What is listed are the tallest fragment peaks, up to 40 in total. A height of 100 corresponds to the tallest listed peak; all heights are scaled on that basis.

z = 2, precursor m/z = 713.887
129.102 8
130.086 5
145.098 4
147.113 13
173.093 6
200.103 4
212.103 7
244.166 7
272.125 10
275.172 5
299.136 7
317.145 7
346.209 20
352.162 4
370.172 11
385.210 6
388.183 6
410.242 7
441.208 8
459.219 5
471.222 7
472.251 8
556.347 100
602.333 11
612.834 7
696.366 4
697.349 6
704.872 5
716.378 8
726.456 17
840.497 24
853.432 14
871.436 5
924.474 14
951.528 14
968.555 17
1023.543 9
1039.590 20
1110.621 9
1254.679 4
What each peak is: y1 +K at 147.113, y2 +Q at 275.172, y3 +A at 346.209, y5 +PI at 556.347, y7 +GI at 726.456, y8 +N at 840.497, y9 +Q at 968.555, y10 +A at 1039.590, y11 +A at 1110.621, y13 +GS at 1254.679, b2 +AT at 173.093, b4 +GS at 317.145, b5 +A at 388.183, b6 +A at 459.219, b10 at 871.436, y1-H2O at 129.102, y1-NH3 at 130.086, y9-NH3 at 951.528, b3-H2O at 212.103, b4-H2O at 299.136, b5-H2O at 370.172, b6-H2O at 441.208, a2 at 145.098, AQ internal at 200.103, PIAQ internal at 410.242
Proposed peptide: ATGSAAQNGIPIAQK - 0.99
Modifications: none
Theoretical neutral mass: 1425.7576 Da
Matched intensity: 73%
Bonds covered: 10 of 14
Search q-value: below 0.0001
From protein: Conserved hypothetical Archael protein (MMP0010, Q6M1A6)
Residues: 34-48
Protein's organism: Methanococcus maripaludis
Precursor neutral mass: 1425.759 Da
Order not fixed by the main ion series: A1-T2, G3-S4, G9-I10, P11-I12

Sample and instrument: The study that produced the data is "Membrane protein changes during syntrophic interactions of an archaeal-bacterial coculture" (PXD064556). Species listed for the study: Nitratidesulfovibrio vulgaris str. Hildenborough and Methanococcus maripaludis S2. For digestion, trypsin was used. Instrument: Orbitrap Exploris 480 (fragmentation by HCD).